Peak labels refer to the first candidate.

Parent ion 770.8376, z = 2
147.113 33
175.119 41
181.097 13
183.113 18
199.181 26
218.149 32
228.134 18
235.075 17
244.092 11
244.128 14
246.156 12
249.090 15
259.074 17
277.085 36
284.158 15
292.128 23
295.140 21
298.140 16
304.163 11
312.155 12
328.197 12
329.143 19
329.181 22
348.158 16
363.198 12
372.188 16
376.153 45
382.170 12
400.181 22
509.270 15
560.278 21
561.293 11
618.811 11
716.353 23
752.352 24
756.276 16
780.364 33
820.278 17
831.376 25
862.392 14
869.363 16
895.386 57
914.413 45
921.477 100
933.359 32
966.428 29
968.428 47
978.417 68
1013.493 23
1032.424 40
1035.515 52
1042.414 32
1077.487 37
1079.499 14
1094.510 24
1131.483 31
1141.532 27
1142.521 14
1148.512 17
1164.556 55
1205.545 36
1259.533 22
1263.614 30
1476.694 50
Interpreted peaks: {"175.12": "y1 +R", "304.16": "y2 +E", "780.36": "y6", "895.39": "y7 +D", "1042.41": "y8 +M(ox)", "329.14": "b4", "400.18": "b5 +A", "716.35": "y6-CH4SO", "978.42": "y8-CH4SO", "1077.49": "y9-CH4SO", "1205.55": "y11-CH4SO", "382.17": "b5-H2O", "244.13": "a3", "372.19": "a5"}
Possible identities:
1) DGVGAVM(ox)DSM(ox)ELER 90%
PTMs: oxidation on M7 and oxidation on M10; Chemical formula: C60H101N17O26S2; Theoretical neutral mass: 1539.6545 Da; Mass error: +4.0 ppm; Share of listed intensity explained: 25%

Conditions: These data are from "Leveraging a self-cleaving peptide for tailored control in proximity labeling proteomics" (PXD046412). The sample is from Homo sapiens. Sample details: material: cells; extract: streptavidin pull-down of biotinylated proteins. Enzyme: trypsin. The mass spectrometer was Q Exactive HF. Note that fragments of known charge are reported as if singly charged.